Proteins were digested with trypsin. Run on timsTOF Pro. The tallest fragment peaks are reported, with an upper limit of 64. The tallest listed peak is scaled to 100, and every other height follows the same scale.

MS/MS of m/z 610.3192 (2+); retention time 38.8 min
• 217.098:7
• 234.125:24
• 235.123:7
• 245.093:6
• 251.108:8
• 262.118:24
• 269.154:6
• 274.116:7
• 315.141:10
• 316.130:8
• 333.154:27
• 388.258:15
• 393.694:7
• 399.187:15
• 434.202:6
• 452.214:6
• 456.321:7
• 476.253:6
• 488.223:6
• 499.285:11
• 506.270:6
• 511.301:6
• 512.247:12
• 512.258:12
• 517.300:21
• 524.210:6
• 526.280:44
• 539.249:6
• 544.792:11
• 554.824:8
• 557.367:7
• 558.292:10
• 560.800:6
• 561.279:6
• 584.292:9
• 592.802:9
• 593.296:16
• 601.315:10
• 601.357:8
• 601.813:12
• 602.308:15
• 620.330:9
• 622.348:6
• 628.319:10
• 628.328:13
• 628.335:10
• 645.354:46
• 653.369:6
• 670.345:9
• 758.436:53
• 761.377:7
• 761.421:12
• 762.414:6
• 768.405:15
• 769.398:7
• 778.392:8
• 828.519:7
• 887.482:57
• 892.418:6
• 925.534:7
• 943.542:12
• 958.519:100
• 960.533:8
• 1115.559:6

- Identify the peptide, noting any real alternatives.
  #1 NFAELQEGLAK: near certain

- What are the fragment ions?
  234.125 [a2]; 245.093 [b2-NH3]; 262.118 [b2]; 315.141 [b3-H2O]; 316.130 [b3-NH3]; 333.154 [b3]; 388.258 [y4]; 499.285 [y5-H2O]; 517.300 [y5]; 601.315 [prec-H2O 2+]; 601.813 [prec-H2O 2+ M+1]; 628.328 [y6-NH3]; 645.354 [y6]; 758.436 [y7]; 887.482 [y8]; 958.519 [y9]

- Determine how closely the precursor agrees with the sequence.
  The computed m/z is 610.3195; the error is therefore -0.5 ppm.

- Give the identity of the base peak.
  The identity of the m/z 958.519 peak is y9: the last 9 residues (AELQEGLAK), charge 1+.

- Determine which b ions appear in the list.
  b2 and b3.

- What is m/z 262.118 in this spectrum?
  The peak at m/z 262.118 is b2: the first 2 residues (NF), charge 1+.